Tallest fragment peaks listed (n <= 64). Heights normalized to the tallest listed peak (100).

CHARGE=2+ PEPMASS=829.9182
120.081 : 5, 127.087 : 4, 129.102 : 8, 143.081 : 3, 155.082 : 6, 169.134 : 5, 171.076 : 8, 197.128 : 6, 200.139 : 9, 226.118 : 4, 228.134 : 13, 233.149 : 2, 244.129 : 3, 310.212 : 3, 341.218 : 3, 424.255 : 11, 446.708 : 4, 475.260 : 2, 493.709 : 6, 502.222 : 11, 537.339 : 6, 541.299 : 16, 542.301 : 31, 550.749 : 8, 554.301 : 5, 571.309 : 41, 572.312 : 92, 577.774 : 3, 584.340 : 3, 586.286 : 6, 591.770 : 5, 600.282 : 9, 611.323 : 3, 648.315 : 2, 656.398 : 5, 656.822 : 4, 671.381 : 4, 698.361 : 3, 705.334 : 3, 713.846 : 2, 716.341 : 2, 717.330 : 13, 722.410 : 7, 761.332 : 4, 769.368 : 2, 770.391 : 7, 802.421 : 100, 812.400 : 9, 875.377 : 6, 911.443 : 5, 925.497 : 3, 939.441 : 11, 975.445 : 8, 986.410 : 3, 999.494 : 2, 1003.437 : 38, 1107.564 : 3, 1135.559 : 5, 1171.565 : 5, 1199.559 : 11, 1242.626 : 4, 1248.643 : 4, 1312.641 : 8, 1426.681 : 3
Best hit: SM(ox)ANRGQNQPVLNIT, probability 0.98
Mods: oxidation on M2
Explained intensity: 32%
Bonds covered: 8 of 14
From protein: Carbamoyl-phosphate synthase [ammonia], mitochondrial (CPS1, P31327)
Position in protein: 312-326
Protein's organism: Homo sapiens
Observed mass: 1657.822 Da
Stretches of unproven order: S1-Q7
Fragment annotation:
120.081 : 5 "?", 127.087 : 4 "?", 129.102 : 8 "?", 143.081 : 3 "?", 155.082 : 6 "?", 169.134 : 5 "?", 171.076 : 8 "b2-CH4SO", 197.128 : 6 "?", 200.139 : 9 "?", 226.118 : 4 "?", 228.134 : 13 "?", 233.149 : 2 "y2", 244.129 : 3 "?", 310.212 : 3 "internal PVL", 341.218 : 3 "internal LNI", 424.255 : 11 "internal PVLN", 446.708 : 4 "?", 475.260 : 2 "?", 493.709 : 6 "b9-NH3^2+", 502.222 : 11 "b9^2+", 537.339 : 6 "internal PVLNI", 541.299 : 16 "?", 542.301 : 31 "?", 550.749 : 8 "b10^2+", 554.301 : 5 "?", 571.309 : 41 "?", 572.312 : 92 "?", 577.774 : 3 "?", 584.340 : 3 "?", 586.286 : 6 "?", 591.770 : 5 "b11-NH3^2+", 600.282 : 9 "b11^2+", 611.323 : 3 "?", 648.315 : 2 "b12-NH3^2+", 656.398 : 5 "y6", 656.822 : 4 "b12^2+", 671.381 : 4 "?", 698.361 : 3 "?", 705.334 : 3 "b13-NH3^2+", 713.846 : 2 "b13^2+", 716.341 : 2 "?", 717.330 : 13 "?", 722.410 : 7 "?", 761.332 : 4 "b7", 769.368 : 2 "?", 770.391 : 7 "b14^2+", 802.421 : 100 "?", 812.400 : 9 "?", 875.377 : 6 "b8", 911.443 : 5 "?", 925.497 : 3 "?", 939.441 : 11 "b9-CH4SO", 975.445 : 8 "a9", 986.410 : 3 "b9-NH3", 999.494 : 2 "?", 1003.437 : 38 "b9", 1107.564 : 3 "?", 1135.559 : 5 "b11-CH4SO", 1171.565 : 5 "a11", 1199.559 : 11 "b11", 1242.626 : 4 "?", 1248.643 : 4 "b12-CH4SO", 1312.641 : 8 "b12", 1426.681 : 3 "b13"

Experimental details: organism=Homo sapiens. Experimental condition: extract: HLA-I bound peptides (immunoprecipitation). Data were acquired on peptides that had not been treated with a protease. Data were collected with HCD fragmentation on Orbitrap Fusion Lumos.